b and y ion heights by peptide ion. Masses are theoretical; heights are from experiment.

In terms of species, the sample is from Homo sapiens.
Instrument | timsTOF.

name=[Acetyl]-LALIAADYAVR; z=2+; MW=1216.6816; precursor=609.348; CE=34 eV
"m/z","Abund (%)","annotation"
"227.139","31","b2"
"340.223","54","b3"
"345.224","38","y3"
"453.307","65","b4"
"765.389","100","y7"
"873.472","6","b8"
"878.473","50","y8"
"991.557","52","y9"

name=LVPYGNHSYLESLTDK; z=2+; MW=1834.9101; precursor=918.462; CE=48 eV
"m/z","Abund (%)","annotation"
"530.297","69","b5"
"563.304","100","y5"
"692.346","12","y6"
"805.430","62","y7"
"868.431","44","b8"
"1192.584","45","y10"

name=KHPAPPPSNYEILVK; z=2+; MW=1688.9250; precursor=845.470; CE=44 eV
"m/z","Abund (%)","annotation"
"266.161","100","b2"
"434.251","98","b4"
"1062.583","40","y9"
"1256.688","33","y11"
"1424.778","33","y13"

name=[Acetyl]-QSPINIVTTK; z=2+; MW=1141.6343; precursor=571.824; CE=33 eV
"m/z","Abund (%)","annotation"
"468.245","23","b4"
"675.404","14","y6"
"788.488","20","y7"
"794.441","8","b7"
"885.540","100","y8"

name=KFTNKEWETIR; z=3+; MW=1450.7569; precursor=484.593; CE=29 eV
"m/z","Abund (%)","annotation"
"288.203","51","y2"
"389.251","44","y3"
"481.259","53","y7++"
"518.293","100","y4"
"588.804","33","y9++"
"662.338","81","y10++"
"704.373","80","y5"
"748.399","17","b6"
"833.415","64","y6"
"1075.553","45","y8"

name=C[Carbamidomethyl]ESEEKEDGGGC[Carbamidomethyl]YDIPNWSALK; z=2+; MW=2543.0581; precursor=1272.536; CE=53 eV
"m/z","Abund (%)","annotation"
"290.081","74","b2"
"418.266","100","y4"
"815.441","41","y7"
"892.335","99","b7"
"928.525","68","y8"